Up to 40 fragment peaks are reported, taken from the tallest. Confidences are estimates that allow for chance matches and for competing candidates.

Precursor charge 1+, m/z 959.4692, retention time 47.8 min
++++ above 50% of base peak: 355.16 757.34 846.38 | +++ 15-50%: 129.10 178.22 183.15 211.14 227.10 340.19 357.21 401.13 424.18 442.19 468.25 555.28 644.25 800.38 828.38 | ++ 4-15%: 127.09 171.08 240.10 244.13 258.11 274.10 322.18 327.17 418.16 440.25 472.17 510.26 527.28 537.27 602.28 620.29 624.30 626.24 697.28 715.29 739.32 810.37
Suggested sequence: LPEQSSDAL
Confidence in the match: secure
Error: +1.2 ppm; Cleavages seen: 7 of 8; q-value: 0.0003; Protein: Tumor necrosis factor ligand superfamily member 13 (TNFSF13, O75888); Measured neutral mass: 958.462 Da
Ions assigned:
ion	m/z
int(PEQ)	355.16
b7	757.34
y8	846.38
b4	468.25
int(PEQSSD)	644.25
b3	340.19
int(PE)	227.10
a2	183.15
b8	828.38
int(PEQS)	442.19
b2	211.14
b5	555.28
a8	800.38
int(EQ-H2O)	240.10
y6-H2O	602.28
int(EQ)	258.11
b6-H2O	624.30
y6	620.29
a5	527.28
b5-H2O	537.27
a4	440.25
b7-H2O	739.32
b8-H2O	810.37
int(QSSD)	418.16
int(SDA)	274.10

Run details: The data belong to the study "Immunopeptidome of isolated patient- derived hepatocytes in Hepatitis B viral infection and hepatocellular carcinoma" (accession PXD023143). Organism of origin: Homo sapiens. Prep note: protease digestion skipped. The peptide ions were fragmented by HCD; the mass spectrometer was Orbitrap Fusion Lumos.